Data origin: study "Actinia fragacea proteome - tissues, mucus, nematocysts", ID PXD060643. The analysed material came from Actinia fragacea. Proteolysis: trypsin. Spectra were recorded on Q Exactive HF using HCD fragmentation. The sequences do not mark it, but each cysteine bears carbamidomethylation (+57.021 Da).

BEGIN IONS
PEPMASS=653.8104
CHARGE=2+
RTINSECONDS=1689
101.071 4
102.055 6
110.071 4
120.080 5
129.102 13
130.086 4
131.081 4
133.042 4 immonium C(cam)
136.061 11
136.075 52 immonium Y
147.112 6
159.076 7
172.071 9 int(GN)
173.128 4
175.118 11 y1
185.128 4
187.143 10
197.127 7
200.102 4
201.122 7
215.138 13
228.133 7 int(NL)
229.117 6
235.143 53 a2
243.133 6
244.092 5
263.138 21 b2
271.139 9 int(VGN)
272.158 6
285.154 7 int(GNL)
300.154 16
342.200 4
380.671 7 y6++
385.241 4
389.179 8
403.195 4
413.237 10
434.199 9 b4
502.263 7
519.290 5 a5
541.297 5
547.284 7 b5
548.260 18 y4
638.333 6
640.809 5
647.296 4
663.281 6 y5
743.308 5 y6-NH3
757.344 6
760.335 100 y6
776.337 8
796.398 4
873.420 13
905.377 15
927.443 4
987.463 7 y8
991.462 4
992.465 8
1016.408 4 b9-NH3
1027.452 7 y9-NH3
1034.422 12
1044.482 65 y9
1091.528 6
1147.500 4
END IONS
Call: YVGNLPDNCVR
Confidence: near certain
Monoisotopic mass: 1305.6136 Da
Precursor error: -5.6 ppm
Share of listed intensity explained: 58%
Cleavages seen: 7 of 10
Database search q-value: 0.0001
From protein: RNA-binding protein lark-like isoform X1 (LOC116299349, A0A6P8I5L5)
Cleavage: one end was not made by the enzyme